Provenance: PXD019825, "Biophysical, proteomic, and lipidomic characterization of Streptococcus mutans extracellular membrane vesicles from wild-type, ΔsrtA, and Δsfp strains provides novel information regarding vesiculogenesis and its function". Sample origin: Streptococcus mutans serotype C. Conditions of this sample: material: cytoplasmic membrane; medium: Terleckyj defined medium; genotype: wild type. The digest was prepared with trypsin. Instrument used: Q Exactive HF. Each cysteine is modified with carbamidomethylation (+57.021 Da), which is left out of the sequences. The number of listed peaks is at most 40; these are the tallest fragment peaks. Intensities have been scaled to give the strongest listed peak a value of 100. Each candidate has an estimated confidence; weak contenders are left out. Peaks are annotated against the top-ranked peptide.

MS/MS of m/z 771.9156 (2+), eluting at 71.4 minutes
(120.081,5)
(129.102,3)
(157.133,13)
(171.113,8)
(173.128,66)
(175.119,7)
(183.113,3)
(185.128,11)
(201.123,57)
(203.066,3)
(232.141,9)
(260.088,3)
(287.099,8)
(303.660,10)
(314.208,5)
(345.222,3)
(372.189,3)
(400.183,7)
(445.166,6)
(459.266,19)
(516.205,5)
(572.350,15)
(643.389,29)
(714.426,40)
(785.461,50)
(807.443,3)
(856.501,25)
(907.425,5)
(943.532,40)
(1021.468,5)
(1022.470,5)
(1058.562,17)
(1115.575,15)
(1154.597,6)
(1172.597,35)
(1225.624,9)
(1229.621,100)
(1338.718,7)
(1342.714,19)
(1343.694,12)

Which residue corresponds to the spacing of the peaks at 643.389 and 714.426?
Taking the difference yields 71.037, in agreement with alanine (A), residue mass 71.037.

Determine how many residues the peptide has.
It contains 17 residues.

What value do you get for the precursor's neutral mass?
Neutral mass = 2 × (m/z − 1.00728) = 1541.817 Da.

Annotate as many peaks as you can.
{"175.119": "y1", "232.141": "y2", "345.222": "y3", "459.266": "y4", "572.350": "y5", "643.389": "y6", "714.426": "y7", "785.461": "y8", "856.501": "y9", "943.532": "y10", "1058.562": "y11", "1115.575": "y12", "1172.597": "y13", "1229.621": "y14", "1342.714": "y15", "201.123": "b2", "314.208": "b3", "1154.597": "y13-18", "183.113": "b2-18", "173.128": "a2", "157.133": "AI-28 internal", "171.113": "IG internal", "185.128": "AI internal", "203.066": "DS internal", "260.088": "GDS internal", "287.099": "GGGD internal"}

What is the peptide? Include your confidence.
SIIGGGDSAAAAINLGR
Estimated confidence: firm

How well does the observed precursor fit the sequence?
Taking 771.9154 as the calculated m/z, the error equals +0.3 ppm.

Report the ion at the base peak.
The peak at m/z 1229.621 comes from y14, that is, the last 14 residues (GGGDSAAAAINLGR), charge 1+.

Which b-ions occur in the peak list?
b2 and b3.

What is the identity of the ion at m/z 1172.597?
m/z 1172.597 is identified as y13, representing the last 13 residues (GGDSAAAAINLGR), charge 1+.